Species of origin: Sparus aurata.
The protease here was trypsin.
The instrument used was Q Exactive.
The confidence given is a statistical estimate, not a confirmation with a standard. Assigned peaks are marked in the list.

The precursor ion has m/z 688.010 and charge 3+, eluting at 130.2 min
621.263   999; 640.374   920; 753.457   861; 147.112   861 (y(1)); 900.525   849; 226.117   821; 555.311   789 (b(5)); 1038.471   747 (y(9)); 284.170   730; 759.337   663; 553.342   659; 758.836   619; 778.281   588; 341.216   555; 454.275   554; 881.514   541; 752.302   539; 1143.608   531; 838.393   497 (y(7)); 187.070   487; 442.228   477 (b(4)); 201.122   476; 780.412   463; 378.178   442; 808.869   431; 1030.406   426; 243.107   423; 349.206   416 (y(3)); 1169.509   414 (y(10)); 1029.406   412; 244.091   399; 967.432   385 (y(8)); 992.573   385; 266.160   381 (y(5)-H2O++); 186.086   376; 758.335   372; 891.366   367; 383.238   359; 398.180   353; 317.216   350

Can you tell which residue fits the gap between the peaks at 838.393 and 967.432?
With a residue mass of 129.043, glutamate (E) matches the gap of 129.039.

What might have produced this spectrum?
- QAEIIPQLMAEC(+57.02)ESITTK | high

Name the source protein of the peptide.
Homer scaffold protein 2 (HOMER2, A0A671Y710), residues 285 to 302.

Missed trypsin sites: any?
Missed sites: 0.